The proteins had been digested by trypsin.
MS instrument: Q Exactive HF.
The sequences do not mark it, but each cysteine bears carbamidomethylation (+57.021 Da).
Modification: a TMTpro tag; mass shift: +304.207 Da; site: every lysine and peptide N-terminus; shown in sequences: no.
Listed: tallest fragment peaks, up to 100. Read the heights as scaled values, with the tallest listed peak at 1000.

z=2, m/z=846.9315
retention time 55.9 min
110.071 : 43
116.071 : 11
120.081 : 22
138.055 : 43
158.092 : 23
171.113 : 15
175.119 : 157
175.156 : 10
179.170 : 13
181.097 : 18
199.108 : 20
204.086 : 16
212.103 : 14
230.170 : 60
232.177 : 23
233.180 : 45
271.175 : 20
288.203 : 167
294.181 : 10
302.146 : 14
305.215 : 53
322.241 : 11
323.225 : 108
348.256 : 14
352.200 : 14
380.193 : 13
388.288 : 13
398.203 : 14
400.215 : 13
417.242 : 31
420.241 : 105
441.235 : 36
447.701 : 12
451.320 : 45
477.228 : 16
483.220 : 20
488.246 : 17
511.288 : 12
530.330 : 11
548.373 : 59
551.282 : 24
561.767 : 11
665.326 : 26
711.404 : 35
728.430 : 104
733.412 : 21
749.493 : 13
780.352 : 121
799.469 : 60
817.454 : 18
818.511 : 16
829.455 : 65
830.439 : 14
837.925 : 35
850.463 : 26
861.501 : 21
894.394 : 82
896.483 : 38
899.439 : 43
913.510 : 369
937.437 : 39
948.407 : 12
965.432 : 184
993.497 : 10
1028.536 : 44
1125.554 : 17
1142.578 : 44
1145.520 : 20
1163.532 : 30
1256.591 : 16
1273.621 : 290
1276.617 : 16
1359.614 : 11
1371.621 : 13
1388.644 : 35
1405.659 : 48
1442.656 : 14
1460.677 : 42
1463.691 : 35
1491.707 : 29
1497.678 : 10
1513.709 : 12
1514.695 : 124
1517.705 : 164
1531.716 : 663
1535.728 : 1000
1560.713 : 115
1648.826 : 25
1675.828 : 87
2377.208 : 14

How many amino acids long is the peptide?
The peptide is 12 residues long.

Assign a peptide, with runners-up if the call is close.
DMNDNAPTIEIR, probability 99%

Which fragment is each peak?
158.092 (y1-NH3) | 175.119 (y1) | 271.175 (y2-NH3) | 288.203 (y2) | 305.215 (whole tag) | 400.215 (y3-NH3) | 417.242 (y3) | 420.241 (b1) | 441.235 (int PTIE) | 530.330 (y4) | 551.282 (b2) | 665.326 (b3) | 711.404 (y6-NH3) | 728.430 (y6) | 780.352 (b4) | 799.469 (y7) | 837.925 (precursor-H2O^2+) | 894.394 (b5) | 896.483 (y8-NH3) | 913.510 (y8) | 937.437 (a6) | 948.407 (b6-NH3) | 965.432 (b6) | 1028.536 (y9) | 1125.554 (y10-NH3) | 1142.578 (y10) | 1145.520 (b8-H2O) | 1163.532 (b8) | 1256.591 (y11-NH3) | 1273.621 (y11) | 1276.617 (b9) | 1388.644 (b10-NH3) | 1405.659 (b10)

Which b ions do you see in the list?
b1, b2, b3, b4, b5, b6, b8, b9 and b10.

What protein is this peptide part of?
Protocadherin 1 (Pcdh1, A0A8I5XVV3), residues 372 to 383 (other genes whose proteins hold it: 1).

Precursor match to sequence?
Taking 846.9309 as the calculated m/z, the error equals +0.7 ppm.